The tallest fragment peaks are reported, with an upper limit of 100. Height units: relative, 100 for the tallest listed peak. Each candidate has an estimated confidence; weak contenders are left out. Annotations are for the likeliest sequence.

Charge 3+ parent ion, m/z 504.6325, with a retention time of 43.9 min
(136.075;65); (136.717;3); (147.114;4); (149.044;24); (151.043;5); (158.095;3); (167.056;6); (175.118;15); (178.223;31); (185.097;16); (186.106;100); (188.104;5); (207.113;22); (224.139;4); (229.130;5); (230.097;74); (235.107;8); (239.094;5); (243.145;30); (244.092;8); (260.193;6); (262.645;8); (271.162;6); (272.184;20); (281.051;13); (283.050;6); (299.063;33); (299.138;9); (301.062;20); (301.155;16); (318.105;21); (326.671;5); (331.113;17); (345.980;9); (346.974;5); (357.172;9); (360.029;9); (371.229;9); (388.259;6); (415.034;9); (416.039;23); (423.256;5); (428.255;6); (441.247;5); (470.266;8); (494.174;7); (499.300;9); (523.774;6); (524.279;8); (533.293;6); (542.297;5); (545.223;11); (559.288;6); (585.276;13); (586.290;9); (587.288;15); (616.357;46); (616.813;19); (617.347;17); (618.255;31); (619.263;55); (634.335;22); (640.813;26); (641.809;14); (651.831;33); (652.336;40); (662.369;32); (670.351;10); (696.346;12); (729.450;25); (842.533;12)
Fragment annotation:
147.114	y(1)
224.139	b(2)-18
260.193	y(2)
371.229	y(3)-17
388.259	y(3)
441.247	b(4)
524.279	b(5)-18
542.297	b(5)
616.357	y(5)
652.336	b(6)-18
670.351	b(6)
729.450	y(6)
842.533	y(7)
Top candidate: QLAQTQIIIDQIK
Probability: 90%
Modified residues: none
Chemical formula: C67H118N18O21
Precursor mass error: +2.5 ppm
Bonds covered: 8 of 12
Residues the ladder does not order: Q1-Q4, I9-D10

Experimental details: The biological source of the sample is Pyropia haitanensis. Sample conditions: material: thalli; treatment: hydrated (control). The proteins had been digested by trypsin. Mass spectrometer Orbitrap Fusion Lumos, fragmentation HCD.